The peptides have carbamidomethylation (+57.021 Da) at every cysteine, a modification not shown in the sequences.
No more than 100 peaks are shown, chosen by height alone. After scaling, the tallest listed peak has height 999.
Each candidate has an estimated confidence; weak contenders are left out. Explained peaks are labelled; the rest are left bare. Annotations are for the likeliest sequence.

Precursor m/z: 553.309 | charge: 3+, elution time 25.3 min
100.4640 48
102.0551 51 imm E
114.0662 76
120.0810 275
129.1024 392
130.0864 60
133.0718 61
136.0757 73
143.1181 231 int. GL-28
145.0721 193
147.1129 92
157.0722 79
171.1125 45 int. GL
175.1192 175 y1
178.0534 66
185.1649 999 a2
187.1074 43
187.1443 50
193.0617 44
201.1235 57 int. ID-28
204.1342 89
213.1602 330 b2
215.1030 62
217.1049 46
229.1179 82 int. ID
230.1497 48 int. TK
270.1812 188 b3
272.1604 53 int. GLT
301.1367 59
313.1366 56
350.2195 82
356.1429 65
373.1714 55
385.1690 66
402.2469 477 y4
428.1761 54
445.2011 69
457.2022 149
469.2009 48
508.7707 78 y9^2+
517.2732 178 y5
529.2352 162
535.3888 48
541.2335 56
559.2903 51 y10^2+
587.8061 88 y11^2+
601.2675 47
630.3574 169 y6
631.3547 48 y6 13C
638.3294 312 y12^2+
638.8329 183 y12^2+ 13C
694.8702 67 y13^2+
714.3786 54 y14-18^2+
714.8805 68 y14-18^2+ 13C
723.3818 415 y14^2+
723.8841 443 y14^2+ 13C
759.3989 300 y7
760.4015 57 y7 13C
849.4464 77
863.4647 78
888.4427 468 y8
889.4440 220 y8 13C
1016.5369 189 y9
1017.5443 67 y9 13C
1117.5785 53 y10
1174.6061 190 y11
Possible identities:
  LVGLTGTKEEIDGVAR, confident, 99%
Modifications: none
Theoretical neutral mass: 1656.9046 Da
Cleavages seen: 12 of 15
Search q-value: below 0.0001
Protein match: Protein SCO1 homolog, mitochondrial (Sco1, Q5SUC9)
Residues: 207-222
Organism: Mus musculus
Neutral mass: 1656.905 Da

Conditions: The biological source of the sample is Mus musculus. Protein digestion was performed with trypsin. Fragmentation = HCD.